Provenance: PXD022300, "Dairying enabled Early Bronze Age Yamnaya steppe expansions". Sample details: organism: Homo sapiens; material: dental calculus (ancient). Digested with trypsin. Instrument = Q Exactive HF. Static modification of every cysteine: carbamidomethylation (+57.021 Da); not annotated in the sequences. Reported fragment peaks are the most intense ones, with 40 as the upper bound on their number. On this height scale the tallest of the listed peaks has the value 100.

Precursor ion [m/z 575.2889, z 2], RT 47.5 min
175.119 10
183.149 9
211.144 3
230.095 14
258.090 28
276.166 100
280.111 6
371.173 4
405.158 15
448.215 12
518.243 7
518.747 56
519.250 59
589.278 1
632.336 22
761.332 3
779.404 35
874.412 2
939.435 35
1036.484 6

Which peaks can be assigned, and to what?
175.12 is y1, 276.17 is y2, 448.22 is y4, 519.25 is y5, 632.34 is y6, 779.40 is y7, 939.44 is y8, 1036.48 is y9, 518.75 is y9^2+, 211.14 is b2, 371.17 is b3, 518.24 is b4, 874.41 is b8, 183.15 is a2, 230.10 is internal-PC-28, 258.09 is internal-PC, 405.16 is internal-PCF, 589.28 is internal-PCFLA

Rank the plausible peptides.
* IPCFLAGDTR (confident)